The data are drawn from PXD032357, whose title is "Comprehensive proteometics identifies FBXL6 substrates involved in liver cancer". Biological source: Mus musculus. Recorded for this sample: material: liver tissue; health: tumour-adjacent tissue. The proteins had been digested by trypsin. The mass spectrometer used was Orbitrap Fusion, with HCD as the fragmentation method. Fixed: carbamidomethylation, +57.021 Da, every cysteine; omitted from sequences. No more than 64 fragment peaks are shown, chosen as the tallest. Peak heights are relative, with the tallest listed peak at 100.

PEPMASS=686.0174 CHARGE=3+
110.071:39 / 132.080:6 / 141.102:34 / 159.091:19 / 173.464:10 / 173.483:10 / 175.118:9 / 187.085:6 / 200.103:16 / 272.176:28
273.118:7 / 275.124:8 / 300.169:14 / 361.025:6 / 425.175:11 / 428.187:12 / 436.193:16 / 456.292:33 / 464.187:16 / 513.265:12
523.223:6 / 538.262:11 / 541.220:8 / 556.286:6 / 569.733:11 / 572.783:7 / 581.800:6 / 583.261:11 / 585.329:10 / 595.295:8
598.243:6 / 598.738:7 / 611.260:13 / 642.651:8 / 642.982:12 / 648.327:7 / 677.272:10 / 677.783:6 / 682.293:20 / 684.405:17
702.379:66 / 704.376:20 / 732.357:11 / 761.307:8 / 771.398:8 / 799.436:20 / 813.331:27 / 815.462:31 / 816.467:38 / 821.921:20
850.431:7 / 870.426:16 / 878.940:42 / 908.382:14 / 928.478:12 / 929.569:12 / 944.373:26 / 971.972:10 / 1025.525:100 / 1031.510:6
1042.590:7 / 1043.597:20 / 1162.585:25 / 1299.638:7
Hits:
  LWNTK[GG]HHPEDVEPALR | 99%
Formula: C91H138N28O27 | Monoisotopic mass: 2055.0286 Da | Explained intensity: 46% | Observed mass: 2055.030 Da | Order taken from the database: P13-L15
Labelled peaks:
  110.071 H immonium
  159.091 W immonium
  175.118 y1
  272.176 a2
  275.124 HH internal
  300.169 b2
  456.292 y4
  513.265 y9^2+
  556.286 b8-NH3^2+
  572.783 y10-H2O^2+
  581.800 y10^2+
  585.329 y5
  595.295 NTK[GG]H internal
  684.405 y6
  771.398 y12^2+
  799.436 y7
  821.921 y13^2+
  870.426 y14-NH3^2+
  878.940 y14^2+
  928.478 y8
  971.972 y15^2+
  1025.525 y9
  1031.510 b7
  1162.585 y10
  1299.638 y11